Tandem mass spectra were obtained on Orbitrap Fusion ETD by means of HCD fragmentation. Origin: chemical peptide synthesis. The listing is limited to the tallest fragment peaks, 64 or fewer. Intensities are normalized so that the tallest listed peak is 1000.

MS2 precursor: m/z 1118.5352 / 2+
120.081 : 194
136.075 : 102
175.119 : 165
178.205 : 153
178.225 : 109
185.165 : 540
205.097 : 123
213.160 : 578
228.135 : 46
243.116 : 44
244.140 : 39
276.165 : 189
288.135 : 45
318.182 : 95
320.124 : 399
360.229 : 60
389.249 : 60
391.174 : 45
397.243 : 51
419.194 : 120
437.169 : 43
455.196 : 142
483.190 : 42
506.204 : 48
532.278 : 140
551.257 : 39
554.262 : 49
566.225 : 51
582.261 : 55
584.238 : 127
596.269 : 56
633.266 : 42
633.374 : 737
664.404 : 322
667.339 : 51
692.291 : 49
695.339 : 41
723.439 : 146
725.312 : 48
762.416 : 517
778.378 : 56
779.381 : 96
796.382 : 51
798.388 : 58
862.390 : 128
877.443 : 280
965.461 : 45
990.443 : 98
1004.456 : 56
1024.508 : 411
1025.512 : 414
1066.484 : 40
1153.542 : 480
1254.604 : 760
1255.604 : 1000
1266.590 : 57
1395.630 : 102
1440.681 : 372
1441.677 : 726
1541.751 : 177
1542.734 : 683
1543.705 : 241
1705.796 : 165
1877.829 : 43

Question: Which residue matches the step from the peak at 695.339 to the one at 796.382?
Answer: The two peaks differ by 101.043; this matches threonine (T), residue mass 101.048.

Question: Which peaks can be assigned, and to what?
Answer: 1255.604 is y10 M+1; 1254.604 is y10; 633.374 is y5; 213.160 is b2; 185.165 is a2; 762.416 is y6; 1153.542 is y9; 1025.512 is y8 M+1; 1024.508 is y8; 320.124 is FGD internal; 1440.681 is y11; 877.443 is y7; 120.081 is F immonium; 276.165 is y2; 175.119 is y1; 532.278 is b5; 205.097 is FG internal; 419.194 is VFGD internal; 136.075 is Y immonium; 360.229 is b3; 389.249 is y3; 778.378 is b7-H2O; 667.339 is a6; 566.225 is DYTW internal; 796.382 is b7; 288.135 is TW internal; 437.169 is GDYT internal; 483.190 is FGDY internal; 695.339 is b6

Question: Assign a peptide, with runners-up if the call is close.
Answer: IVFGDYTWTEFDEPFLTR (confidence 0.99)

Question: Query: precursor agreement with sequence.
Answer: Expected m/z 1118.5335; deviation +1.5 ppm.

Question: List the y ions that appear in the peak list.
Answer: y1, y2, y3, y5, y6, y7, y8, y9, y10 and y11.

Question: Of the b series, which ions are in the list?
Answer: b2, b3, b5, b6 and b7.